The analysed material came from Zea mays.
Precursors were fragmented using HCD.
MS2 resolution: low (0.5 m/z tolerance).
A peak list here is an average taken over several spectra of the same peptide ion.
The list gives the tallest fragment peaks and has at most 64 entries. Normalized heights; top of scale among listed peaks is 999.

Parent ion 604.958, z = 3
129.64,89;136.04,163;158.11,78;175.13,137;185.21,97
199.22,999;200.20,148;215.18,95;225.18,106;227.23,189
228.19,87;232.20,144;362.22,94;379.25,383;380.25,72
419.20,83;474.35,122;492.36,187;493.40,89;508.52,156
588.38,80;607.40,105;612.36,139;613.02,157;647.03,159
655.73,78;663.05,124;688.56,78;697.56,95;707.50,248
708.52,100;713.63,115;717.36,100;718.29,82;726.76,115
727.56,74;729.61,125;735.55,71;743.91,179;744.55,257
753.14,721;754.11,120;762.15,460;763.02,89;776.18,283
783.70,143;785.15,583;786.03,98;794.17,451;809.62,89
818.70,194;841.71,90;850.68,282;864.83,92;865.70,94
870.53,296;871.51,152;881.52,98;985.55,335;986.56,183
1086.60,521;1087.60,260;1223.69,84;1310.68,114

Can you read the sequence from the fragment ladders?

Precursor m/z 604.958, charge 3+, neutral mass 1811.852 Da.

y series read C-terminus first; origin at water plus a proton (19.018):
y1 175.13: +156.11 = R
y2 232.20: +57.07 = G
y3 379.25: +147.05 = F
y4 492.36: +113.11 = L/I
y6 707.50: +215.14 = maybe K/Q + S, or N + T; order not shown
y7 870.53: +163.03 = Y
y8 985.55: +115.02 = D
y9 1086.60: +101.05 = T
y10 1223.69: +137.09 = H
y11 1310.68: +86.99 = S
Gap from the last y ion to MH+: 502.18 = a gap, not read here

So far the sequence reads (502.18 Da)SHTDY(215.14 Da)LFGR, with masses in place of the unread parts. Read L as L or I.

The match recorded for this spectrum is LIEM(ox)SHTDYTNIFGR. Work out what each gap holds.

LIEM(ox) accounts for the 502.18 gap (calc. 502.246).
TN accounts for the 215.14 gap (calc. 215.091).
Its calculated mass is 1811.851 Da, and the precursor gives 1811.852.

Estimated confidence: 99%
Marked peaks:
y1+ +R 175.13
y2+ +G 232.20
y3+ +F 379.25
y4+ +I 492.36
y6+ +TN 707.50
y7+ +Y 870.53
y8+ +D 985.55
y9+ +T 1086.60
y10+ +H 1223.69
y10++ 612.36
y11+ +S 1310.68
y11++ 655.73
y12++ +M(ox) 729.61
y13++ +E 794.17
y14++ +I 850.68
b2+ +LI 227.23
y1-NH3+ 158.11
y2-NH3+ 215.18
y3-NH3+ 362.22
y4-H2O+ 474.35
y5-H2O+ 588.38
y11-H2O++ 647.03
y13-H2O++ 785.15
a2+ 199.22
immonium Y 136.04
y3+ isotope 380.25
y6+ isotope 708.52
y7+ isotope 871.51
y8+ isotope 986.56
y9+ isotope 1087.60